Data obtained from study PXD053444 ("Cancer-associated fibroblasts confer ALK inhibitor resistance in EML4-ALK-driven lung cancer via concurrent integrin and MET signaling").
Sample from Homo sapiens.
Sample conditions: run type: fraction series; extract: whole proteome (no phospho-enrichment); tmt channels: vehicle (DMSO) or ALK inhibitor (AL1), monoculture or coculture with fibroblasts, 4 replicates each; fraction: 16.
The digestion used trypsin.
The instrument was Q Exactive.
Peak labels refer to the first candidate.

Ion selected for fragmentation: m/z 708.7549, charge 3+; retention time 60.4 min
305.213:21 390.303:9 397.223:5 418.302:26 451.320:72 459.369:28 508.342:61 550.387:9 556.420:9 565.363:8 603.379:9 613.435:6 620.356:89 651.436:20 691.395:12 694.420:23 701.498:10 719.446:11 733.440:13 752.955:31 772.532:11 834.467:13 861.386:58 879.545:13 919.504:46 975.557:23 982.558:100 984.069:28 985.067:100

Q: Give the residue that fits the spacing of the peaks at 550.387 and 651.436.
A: A gap of 101.049 fits threonine (T), residue mass 101.048.

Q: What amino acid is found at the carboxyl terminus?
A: Residue: lysine (K).

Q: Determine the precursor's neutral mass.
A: The neutral mass is 2123.243 Da, from (m/z − 1.00728) × 3.

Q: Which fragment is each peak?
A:
305.213,intact tag
390.303,a1
418.302,b1
451.320,y1
550.387,y2
603.379,y8²⁺
620.356,b3
651.436,y3
733.440,b4
752.955,y11²⁺
879.545,y5
919.504,b6

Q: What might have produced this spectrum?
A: [TMTpro]-LSDIGEGIREVTVK[TMTpro] (prob. 99%)

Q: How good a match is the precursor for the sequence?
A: theoretical_mz=708.7555; error=-0.9 ppm.